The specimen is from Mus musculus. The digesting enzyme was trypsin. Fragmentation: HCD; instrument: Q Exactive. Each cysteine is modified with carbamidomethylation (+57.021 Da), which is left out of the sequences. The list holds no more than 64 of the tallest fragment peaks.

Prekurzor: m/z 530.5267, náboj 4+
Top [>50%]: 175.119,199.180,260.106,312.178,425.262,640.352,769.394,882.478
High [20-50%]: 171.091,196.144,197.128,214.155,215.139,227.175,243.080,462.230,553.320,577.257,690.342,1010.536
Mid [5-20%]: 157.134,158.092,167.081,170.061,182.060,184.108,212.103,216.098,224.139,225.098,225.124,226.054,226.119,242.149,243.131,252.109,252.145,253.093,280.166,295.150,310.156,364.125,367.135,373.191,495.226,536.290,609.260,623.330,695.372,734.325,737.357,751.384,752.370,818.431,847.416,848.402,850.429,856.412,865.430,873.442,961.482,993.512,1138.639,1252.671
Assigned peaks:
ion	m/z
y1+	175.119
y5+	640.352
b2+	260.106
y6+	769.394
internal IL-CO	199.180
y7+	882.478
y3+	425.262
y2+	312.178
b2-NH3+	243.080
internal QI-CO	214.155
y8+	1010.536
y4+	553.320
internal IL	227.175
y14-NH3++	865.430
internal HN	252.109
y8-NH3+	993.512
b3+	373.191
internal DH	253.093
y6-NH3+	752.370
y9+	1138.639
y6-H2O+	751.384
y5-NH3+	623.330
y1-NH3+	158.092
y2-NH3+	295.150
y10+	1252.671
internal QI	242.149
y11++	695.372
internal DHN	367.135
internal SQ	216.098
internal DH-CO	225.098
y4-NH3+	536.290
Proposed sequence: MQILEDHNKQLESQLHR
Estimated confidence: 99%
PTMs: none; Formula: C89H147N29O29S; Calculated mass: 2118.0640 Da; Matched intensity: 65%; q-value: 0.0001; Neutral mass: 2118.078 Da